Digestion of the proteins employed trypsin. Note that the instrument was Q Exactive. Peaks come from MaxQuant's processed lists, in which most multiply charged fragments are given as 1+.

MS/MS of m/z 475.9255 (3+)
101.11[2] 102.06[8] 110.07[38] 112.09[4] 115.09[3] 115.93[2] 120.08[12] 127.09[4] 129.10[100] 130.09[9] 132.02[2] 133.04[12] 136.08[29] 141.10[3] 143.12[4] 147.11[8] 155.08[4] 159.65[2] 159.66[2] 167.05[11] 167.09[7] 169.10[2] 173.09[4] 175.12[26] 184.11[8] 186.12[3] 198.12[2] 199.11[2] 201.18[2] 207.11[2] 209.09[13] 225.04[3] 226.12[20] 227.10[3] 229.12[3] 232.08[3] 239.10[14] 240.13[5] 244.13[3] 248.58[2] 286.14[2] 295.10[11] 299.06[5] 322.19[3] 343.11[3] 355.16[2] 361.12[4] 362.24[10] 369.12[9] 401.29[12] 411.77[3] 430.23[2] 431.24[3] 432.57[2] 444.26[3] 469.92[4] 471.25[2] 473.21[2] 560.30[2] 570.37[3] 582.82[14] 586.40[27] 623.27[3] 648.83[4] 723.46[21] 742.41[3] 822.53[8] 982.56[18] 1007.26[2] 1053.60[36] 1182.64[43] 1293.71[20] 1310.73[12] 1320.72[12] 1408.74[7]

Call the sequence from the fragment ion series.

The precursor m/z of 475.9255 at charge 3+ translates to a neutral mass of 1424.755 Da.

y series (read from the C-terminus; start 19.018, water plus a proton):
y1 175.12: +156.10 = R
y3 401.29: +226.17 = possibly L/I + L/I
y4 586.40: +185.11 = K(+57.02)
y5 723.46: +137.06 = H
y6 822.53: +99.07 = V
y7 982.56: +160.03 = C(+57.02)
y8 1053.60: +71.04 = A
y9 1182.64: +129.04 = E
y10 1310.73: +128.09 = K
Gap from the last y ion to MH+: 115.03 = D

What the steps support is DKEAC[+57.0215]VHK[+57.0215][226.17]R; they leave the rest open.

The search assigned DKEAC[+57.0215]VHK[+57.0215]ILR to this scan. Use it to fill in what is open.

226.17 = IL (calculated 226.168)
Total: 1424.756 Da calculated, 1424.755 Da from the precursor.

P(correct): 85%
Marked peaks: immonium K = 101.11; immonium E = 102.06; immonium H = 110.07; immonium R-NH3 = 112.09; immonium C(cam) = 133.04; y(1) = 175.12; b(2)-H2O = 226.12; b(2)-NH3 = 227.10; int AC[+57.0215] = 232.08; b(2) = 244.13; int EAC[+57.0215]-H2O = 343.11; b(3)-H2O = 355.16; int EAC[+57.0215] = 361.12; y(5)++ = 362.24; y(3) = 401.29; y(6)++ = 411.77; prec-H2O+++ = 469.92; y(9)-H2O++ = 582.82; y(4) = 586.40; y(5) = 723.46; y(6) = 822.53; y(7) = 982.56; y(8) = 1053.60; y(9) = 1182.64; y(10)-NH3 = 1293.71; y(10) = 1310.73